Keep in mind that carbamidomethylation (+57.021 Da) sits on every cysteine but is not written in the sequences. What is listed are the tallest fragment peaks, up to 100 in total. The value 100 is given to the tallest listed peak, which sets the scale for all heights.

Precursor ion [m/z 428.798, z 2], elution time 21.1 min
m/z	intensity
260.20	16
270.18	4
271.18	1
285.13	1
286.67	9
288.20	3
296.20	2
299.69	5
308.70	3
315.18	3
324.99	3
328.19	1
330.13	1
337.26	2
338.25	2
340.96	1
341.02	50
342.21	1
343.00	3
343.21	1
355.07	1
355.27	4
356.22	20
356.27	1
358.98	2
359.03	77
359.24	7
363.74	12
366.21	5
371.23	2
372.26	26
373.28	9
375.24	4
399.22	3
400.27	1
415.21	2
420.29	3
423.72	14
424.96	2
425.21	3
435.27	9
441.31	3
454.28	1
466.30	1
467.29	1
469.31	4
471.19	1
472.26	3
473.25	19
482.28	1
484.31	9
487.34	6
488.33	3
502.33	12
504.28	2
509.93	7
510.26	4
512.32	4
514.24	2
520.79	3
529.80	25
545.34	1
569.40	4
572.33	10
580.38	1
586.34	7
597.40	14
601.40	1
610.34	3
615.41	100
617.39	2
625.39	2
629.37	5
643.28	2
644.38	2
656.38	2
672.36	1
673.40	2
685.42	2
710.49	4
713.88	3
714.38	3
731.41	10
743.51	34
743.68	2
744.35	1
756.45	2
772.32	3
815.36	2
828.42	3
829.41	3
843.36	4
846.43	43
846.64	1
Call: LKLEIIK (0.50) or LKLELLK (0.50)
Neutral mass: 855.581 Da
Fragment ions (best match): 260.20 (y2) | 337.26 (b3-H2O) | 338.25 (b3-NH3) | 355.27 (b3) | 356.22 (int. LEI) | 363.74 (y6-NH3²⁺) | 371.23 (int. KLE) | 372.26 (y6²⁺) | 373.28 (y3) | 420.29 (parent-NH3²⁺) | 466.30 (b4-H2O) | 467.29 (b4-NH3) | 469.31 (int. LEII) | 484.31 (b4) | 502.33 (y4) | 569.40 (a5) | 580.38 (b5-NH3) | 597.40 (b5) | 615.41 (y5) | 710.49 (b6) | 743.51 (y6)
Probably co-isolated: WGGRENEEAIHFLR, 4+, precursor 429.22. Ions: 288.20 (y2) | 435.27 (y3) | 572.33 (y4) | 685.42 (y5) | 756.45 (y6)

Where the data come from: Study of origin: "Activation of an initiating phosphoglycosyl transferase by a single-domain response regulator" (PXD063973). The sample was obtained from Myxococcus xanthus DK 1622. Recorded for this sample: strain: DK1622 background; material: cells. The proteins underwent trypsin digestion. Setup: Orbitrap Exploris 480, HCD.